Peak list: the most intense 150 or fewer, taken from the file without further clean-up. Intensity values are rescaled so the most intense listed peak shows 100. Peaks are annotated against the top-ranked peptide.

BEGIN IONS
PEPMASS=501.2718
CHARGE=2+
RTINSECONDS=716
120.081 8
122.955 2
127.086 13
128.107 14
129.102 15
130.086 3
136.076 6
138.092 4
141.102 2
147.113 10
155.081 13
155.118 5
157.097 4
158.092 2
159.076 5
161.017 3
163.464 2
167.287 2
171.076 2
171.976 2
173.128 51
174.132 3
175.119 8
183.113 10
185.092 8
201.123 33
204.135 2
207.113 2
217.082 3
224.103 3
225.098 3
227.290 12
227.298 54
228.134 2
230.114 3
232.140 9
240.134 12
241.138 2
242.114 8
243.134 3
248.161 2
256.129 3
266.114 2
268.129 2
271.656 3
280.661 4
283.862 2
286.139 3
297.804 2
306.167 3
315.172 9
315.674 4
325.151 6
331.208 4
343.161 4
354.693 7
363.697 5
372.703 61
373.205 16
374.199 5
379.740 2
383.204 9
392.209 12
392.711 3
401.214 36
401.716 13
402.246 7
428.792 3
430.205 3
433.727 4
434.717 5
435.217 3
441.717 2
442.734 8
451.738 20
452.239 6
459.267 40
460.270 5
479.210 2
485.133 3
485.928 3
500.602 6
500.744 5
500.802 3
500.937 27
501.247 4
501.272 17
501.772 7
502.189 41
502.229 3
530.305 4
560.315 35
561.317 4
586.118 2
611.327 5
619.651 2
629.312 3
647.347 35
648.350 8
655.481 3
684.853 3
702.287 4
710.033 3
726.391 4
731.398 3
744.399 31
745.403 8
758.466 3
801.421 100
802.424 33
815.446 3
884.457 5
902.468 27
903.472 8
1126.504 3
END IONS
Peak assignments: 147.11 y1, 248.16 y2, 647.35 y6, 744.40 y7, 372.70 y7++, 801.42 y8, 401.21 y8++, 902.47 y9, 451.74 y9++, 201.12 b2, 129.10 y1-H2O, 130.09 y1-NH3, 315.17 y6-H2O++, 726.39 y7-H2O, 363.70 y7-H2O++, 392.21 y8-H2O++, 884.46 y9-H2O, 442.73 y9-H2O++, 183.11 b2-H2O, 240.13 b3-H2O, 173.13 a2, 501.27 precursor++, 127.09 GP-CO internal, 155.08 GP internal, 159.08 TG internal, 256.13 TGP internal, 383.20 PRE internal, 174.13 a2 M+1, 241.14 b3-H2O M+1, 315.67 y6-H2O++ M+1, 373.21 y7++ M+1, 392.71 y8-H2O++ M+1, 401.72 y8++ M+1, 452.24 y9++ M+1, 501.77 precursor++ M+1, 648.35 y6 M+1, 745.40 y7 M+1, 802.42 y8 M+1, 903.47 y9 M+1
Candidate sequences:
  VTGPREGGTK, probability 0.98
Modifications: none; Chemical formula: C41H72N14O15; Calculated mass: 1000.5302 Da; Explained intensity: 58%; Backbone bonds with an ion: 6 of 9; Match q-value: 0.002; From protein: Plexin-A4 (PLXNA4, Q9HCM2); Location: 866-875; Protein's organism: Homo sapiens; Measured neutral mass: 1000.529 Da; Order taken from the database: R5-G8

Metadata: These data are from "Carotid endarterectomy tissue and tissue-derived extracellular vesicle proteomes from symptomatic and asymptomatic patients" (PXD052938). Sample origin: Homo sapiens. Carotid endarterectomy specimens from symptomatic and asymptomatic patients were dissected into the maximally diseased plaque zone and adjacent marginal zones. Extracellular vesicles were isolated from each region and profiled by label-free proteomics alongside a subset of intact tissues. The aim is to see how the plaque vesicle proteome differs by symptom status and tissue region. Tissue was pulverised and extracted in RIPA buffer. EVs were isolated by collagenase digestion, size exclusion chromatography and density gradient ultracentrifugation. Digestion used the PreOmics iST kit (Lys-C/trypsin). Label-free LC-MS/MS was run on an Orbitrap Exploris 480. The proteins had been digested by trypsin. The spectra come from Orbitrap Exploris 480, and fragmentation was by HCD.